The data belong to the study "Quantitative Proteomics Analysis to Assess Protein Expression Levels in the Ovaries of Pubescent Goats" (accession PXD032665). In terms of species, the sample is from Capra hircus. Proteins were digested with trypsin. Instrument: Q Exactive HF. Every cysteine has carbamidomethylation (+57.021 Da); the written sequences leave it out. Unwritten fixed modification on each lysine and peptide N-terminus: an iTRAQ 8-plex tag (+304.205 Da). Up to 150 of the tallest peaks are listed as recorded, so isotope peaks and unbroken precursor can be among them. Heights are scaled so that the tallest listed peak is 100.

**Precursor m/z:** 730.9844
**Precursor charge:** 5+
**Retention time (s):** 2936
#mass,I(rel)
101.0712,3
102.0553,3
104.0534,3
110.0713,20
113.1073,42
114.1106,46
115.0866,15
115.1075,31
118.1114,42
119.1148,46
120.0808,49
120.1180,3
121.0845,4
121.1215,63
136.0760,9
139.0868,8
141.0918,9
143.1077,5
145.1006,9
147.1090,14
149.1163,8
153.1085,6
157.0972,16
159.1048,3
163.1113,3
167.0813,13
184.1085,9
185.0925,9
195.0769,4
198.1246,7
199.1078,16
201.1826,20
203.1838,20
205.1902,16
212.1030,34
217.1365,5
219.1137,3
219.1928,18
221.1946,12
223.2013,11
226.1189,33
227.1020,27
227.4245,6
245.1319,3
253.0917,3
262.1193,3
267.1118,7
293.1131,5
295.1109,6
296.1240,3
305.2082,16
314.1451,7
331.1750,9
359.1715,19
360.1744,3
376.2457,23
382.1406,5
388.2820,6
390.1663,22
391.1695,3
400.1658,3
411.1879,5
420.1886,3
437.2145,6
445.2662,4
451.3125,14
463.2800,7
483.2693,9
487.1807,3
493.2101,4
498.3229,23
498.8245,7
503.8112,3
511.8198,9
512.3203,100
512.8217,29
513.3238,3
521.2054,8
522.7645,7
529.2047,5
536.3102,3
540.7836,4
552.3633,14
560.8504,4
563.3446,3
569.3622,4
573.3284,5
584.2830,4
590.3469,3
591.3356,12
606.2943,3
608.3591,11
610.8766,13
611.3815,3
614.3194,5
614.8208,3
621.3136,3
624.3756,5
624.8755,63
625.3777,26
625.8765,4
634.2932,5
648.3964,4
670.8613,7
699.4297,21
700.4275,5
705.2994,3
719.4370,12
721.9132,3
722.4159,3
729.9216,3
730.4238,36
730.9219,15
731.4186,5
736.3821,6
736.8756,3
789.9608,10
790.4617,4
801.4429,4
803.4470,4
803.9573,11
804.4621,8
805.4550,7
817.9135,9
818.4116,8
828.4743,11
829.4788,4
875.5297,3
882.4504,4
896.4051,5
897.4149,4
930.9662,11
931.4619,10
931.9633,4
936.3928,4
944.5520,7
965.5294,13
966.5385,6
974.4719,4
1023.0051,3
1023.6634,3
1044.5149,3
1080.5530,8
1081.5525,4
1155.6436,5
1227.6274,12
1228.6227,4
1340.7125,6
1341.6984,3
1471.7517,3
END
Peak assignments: 451.31 [y1 +K] | 552.36 [y2 +T] | 699.43 [y3 +F] | 828.47 [y4 +E] | 965.53 [y5 +H] | 483.27 [y5^2] | 1080.55 [y6 +D] | 540.78 [y6^2] | 1227.63 [y7 +F] | 614.32 [y7^2] | 1340.71 [y8 +I] | 670.86 [y8^2] | 1471.75 [y9 +M] | 736.38 [y9^2] | 817.91 [y10^2 +Y] | 882.45 [y11^2 +E] | 930.97 [y12^2 +P] | 974.47 [y13^2 +S] | 1023.01 [y14^2 +P] | 376.25 [b1 +A] | 463.28 [b2 +S] | 591.34 [b3 +Q] | 512.32 [b4^2 +K] | 560.85 [b5^2 +P] | 624.88 [b6^2 +Q] | 803.96 [b9^2 +PNF] | 445.27 [b2-H2O] | 573.33 [b3-H2O] | 503.81 [b4-NH3^2] | 721.91 [b8-NH3^2] | 563.34 [a3] | 157.10 [internal PS-CO] | 167.08 [internal PS-H2O] | 184.11 [internal PN-CO] | 185.09 [internal PS] | 198.12 [internal PQ-CO] | 199.11 [internal PE-CO] | 212.10 [internal PN] | 217.14 [internal MI-CO] | 226.12 [internal PQ] | 227.10 [internal PE] | 245.13 [internal MI] | 253.09 [internal DH] | 262.12 [internal NF] | 293.11 [internal EY] | 295.11 [internal YM] | 359.17 [internal PNF] | 390.17 [internal PEY] | 411.19 [internal PSPE] | 437.21 [internal PQPN] | 521.21 [internal PEYM] | 529.20 [internal FDHE] | 584.28 [internal PQPNF] | 648.40 [internal SQK] | 101.07 [immonium Q] | 102.06 [immonium E] | 104.05 [immonium M] | 110.07 [immonium H] | 136.08 [immonium Y] | 113.11 [reporter] | 114.11 [reporter] | 115.11 [reporter] | 118.11 [reporter] | 119.11 [reporter] | 120.12 [reporter] | 121.12 [reporter] | 360.17 [internal PNF isotope] | 391.17 [internal PEY isotope] | 512.82 [b4^2 isotope] | 513.32 [b4^2 2nd isotope] | 614.82 [y7^2 isotope] | 625.38 [b6^2 isotope] | 625.88 [b6^2 2nd isotope] | 700.43 [y3 isotope] | 722.42 [b8-NH3^2 isotope] | 804.46 [b9^2 isotope] | 818.41 [y10^2 isotope] | 829.48 [y4 isotope] | 931.46 [y12^2 isotope] | 931.96 [y12^2 2nd isotope] | 966.54 [y5 isotope] | 1081.55 [y6 isotope] | 1228.62 [y7 isotope]
Best match: ASQKPQPNFPSPEYMIFDHEFTK - 99%
Modifications: only the fixed ones
Mass error: -4.1 ppm
Explained intensity: 67%
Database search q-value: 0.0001
Neutral mass: 3649.886 Da
Residues the ladder does not order: P7-F9